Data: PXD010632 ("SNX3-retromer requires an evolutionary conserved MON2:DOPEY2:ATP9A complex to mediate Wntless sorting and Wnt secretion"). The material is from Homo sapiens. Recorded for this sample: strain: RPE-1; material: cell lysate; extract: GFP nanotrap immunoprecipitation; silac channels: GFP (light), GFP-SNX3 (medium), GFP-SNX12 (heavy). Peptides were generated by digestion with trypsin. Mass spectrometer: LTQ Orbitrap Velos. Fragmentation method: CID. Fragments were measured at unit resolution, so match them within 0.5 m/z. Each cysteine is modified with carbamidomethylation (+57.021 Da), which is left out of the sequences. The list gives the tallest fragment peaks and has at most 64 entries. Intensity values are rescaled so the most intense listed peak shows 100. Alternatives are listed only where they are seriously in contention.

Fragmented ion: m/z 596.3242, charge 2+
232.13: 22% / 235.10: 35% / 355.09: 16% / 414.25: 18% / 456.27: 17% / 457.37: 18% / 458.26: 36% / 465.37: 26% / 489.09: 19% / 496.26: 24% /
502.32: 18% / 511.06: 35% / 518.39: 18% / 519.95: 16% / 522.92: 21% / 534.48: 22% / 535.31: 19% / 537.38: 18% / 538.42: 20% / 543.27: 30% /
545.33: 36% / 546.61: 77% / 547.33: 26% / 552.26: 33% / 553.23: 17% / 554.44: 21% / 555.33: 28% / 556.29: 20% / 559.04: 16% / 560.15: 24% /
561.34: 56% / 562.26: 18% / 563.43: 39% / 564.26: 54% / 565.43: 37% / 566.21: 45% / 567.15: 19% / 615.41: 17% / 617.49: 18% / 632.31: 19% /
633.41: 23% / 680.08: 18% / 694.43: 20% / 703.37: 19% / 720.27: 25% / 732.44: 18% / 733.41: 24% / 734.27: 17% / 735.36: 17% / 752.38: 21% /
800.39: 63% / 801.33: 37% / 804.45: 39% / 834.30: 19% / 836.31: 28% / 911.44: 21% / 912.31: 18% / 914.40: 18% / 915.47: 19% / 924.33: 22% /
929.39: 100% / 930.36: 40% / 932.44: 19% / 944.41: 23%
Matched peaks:
y5	632.31
y6	703.37
y7	804.45
y8	932.44
b4	489.09
b5	560.15
b8	924.33
y5-NH3	615.41
b5-NH3	543.27
a2	232.13
ID: CVQTAHNILK[+8.0142] 80% / VYEGERPLTK 10%
Measured neutral mass: 1190.634 Da